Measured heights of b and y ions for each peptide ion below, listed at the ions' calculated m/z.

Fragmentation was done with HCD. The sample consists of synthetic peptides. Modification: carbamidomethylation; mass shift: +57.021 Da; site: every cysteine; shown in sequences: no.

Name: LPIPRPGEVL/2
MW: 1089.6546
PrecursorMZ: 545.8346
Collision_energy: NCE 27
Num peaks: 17
132.1019 4 y1
211.1441 37 b2
231.1703 2 y2
324.2282 10 b3
384.2242 3 y7^2
430.7531 2 b8^2
440.7662 3 y8^2
480.2873 6 b9^2
489.2926 25 y9^2
514.2871 2 y5
577.3820 2 b5
670.3882 1 y6
767.4410 100 y7
860.4988 7 b8
880.5251 19 y8
959.5673 5 b9
977.5778 12 y9

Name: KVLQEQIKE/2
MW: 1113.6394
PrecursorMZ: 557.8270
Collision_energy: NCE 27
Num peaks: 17
148.0604 13 y1
228.1707 20 b2
276.1554 70 y2
341.2547 13 b3
363.7109 4 b6^2
389.2395 11 y3
469.3133 7 b4
484.3004 11 b8^2
517.2980 9 y4
598.3559 11 b5
646.3406 15 y5
726.4145 24 b6
774.3992 17 y6
839.4985 100 b7
887.4833 72 y7
967.5935 7 b8
986.5517 30 y8

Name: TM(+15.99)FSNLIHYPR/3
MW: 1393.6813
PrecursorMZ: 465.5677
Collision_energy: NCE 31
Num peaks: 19
175.1190 12 y1
249.0903 18 b2
272.1717 26 y2
286.6506 30 y4^2
343.1927 8 y5^2
396.1588 1 b3
399.7347 4 y6^2
435.2350 44 y3
456.7561 9 y7^2
500.2722 29 y8^2
572.2939 100 y4
573.8063 59 y9^2
597.2337 4 b5
647.3240 15 y10^2
685.3780 39 y5
710.3178 6 b6
798.4621 10 y6
912.5050 12 y7
999.5370 9 y8

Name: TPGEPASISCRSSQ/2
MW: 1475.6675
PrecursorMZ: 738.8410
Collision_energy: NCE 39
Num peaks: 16
147.0764 27 y1
199.1077 30 b2
234.1084 11 y2
256.1292 70 b3
385.1718 21 b4
477.2416 5 y4
546.7587 3 y10^2
637.2722 8 y5
688.3171 2 y13^2
724.3043 32 y6
837.3883 13 y7
924.4203 28 y8
995.4575 22 y9
1092.5103 100 y10
1221.5529 4 y11
1278.5743 18 y12